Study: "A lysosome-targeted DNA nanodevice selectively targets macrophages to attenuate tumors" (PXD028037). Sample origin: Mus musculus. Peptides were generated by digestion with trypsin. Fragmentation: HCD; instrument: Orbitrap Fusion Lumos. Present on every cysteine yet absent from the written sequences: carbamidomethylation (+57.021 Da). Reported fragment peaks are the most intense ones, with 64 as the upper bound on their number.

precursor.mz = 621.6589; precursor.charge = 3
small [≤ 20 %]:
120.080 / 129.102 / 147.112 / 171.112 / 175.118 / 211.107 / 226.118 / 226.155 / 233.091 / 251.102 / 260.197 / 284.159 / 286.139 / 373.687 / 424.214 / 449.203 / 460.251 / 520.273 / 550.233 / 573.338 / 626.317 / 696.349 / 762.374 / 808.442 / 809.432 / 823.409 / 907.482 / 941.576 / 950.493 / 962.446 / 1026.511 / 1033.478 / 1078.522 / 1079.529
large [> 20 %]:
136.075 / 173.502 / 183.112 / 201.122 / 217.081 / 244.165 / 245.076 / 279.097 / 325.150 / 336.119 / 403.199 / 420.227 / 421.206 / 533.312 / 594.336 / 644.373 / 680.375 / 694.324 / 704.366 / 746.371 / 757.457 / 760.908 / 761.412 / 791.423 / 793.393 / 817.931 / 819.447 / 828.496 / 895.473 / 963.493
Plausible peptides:
* EVNLRPQMSQFLCLK: 99%
Modifications: only the fixed ones
Elemental formula: C81H135N23O23S2
Calculated mass: 1861.9543 Da
Precursor error: +0.3 ppm
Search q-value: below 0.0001
Species: Mus musculus
Observed mass: 1861.955 Da
Stretches of unproven order: E1-V2, P6-Q7
Fragment matches: 120.080 imm F, 129.102 y1-H2O, 147.112 y1, 201.122 a2, 211.107 b2-H2O, 226.118 internal PQ, 260.197 y2, 325.150 b3-H2O, 403.199 y3-NH3, 420.227 y3, 533.312 y4, 594.336 b5-H2O, 626.317 y10 2+, 680.375 y5, 704.366 y11 2+, 760.908 y12 2+, 761.412 y12 2+ isotope, 793.393 b13-H2O 2+, 808.442 y6, 817.931 y13 2+, 819.447 b7-H2O, 895.473 y7, 950.493 b8-H2O, 1026.511 y8
Looks chimeric with: YDGLVGMFDPK, charge 2, m/z 621.30; its peaks: 244.165 y2, 279.097 b2, 336.119 b3, 449.203 b4, 694.324 y6, 963.493 y9, 1078.522 y10